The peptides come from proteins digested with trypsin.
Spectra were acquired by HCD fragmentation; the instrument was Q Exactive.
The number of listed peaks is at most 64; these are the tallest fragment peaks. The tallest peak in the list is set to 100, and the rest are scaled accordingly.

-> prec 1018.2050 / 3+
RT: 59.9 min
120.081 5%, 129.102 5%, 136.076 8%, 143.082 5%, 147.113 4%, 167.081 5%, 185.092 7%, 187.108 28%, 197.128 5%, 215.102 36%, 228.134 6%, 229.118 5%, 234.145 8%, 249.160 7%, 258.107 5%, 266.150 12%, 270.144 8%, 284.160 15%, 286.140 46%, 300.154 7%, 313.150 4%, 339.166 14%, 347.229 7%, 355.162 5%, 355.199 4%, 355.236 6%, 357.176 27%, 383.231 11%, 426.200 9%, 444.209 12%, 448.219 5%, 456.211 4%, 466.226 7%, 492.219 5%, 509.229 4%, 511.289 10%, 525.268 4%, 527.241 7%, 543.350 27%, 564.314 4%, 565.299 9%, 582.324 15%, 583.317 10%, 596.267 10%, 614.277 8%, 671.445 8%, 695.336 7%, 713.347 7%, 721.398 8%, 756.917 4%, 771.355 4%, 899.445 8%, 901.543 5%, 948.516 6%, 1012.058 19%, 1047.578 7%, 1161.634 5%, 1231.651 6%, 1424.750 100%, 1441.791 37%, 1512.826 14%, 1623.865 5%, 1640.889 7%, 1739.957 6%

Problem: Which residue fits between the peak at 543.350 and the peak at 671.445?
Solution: Subtraction gives 128.095, which matches the residue mass of lysine (K) (128.095).

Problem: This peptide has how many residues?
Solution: The peptide is 30 residues long.

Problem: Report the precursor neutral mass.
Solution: Taking the proton mass 1.00728 off the m/z and then multiplying by 3 gives 3051.593 Da.

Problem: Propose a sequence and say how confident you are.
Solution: DVAASTSVVEAPSVVQAPINSETEKPVISK
How sure: confident
Lower-ranked matches: none

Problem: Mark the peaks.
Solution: 129.102 y1-H2O, 143.082 int AA, 147.113 y1, 167.081 int PS-H2O, 185.092 int PS, 187.108 a2, 197.128 int PV, 215.102 b2, 228.134 int VQ, 229.118 int VE, 234.145 y2, 266.150 int PSV-H2O, 284.160 int PSV, 286.140 b3, 300.154 int VEA, 339.166 b4-H2O, 347.229 y3, 355.199 int EKP, 357.176 b4, 383.231 int PSVV, 426.200 b5-H2O, 444.209 b5, 511.289 int PSVVQ, 527.241 b6-H2O, 543.350 y5, 582.324 int PSVVQA, 614.277 b7-H2O, 671.445 y6, 713.347 b8-H2O, 721.398 y13^2, 756.917 y14^2, 901.543 y8, 1012.058 y19^2, 1047.578 y20^2, 1161.634 y22^2, 1231.651 y11, 1424.750 y13-NH3, 1441.791 y13, 1512.826 y14, 1623.865 y15-NH3, 1640.889 y15, 1739.957 y16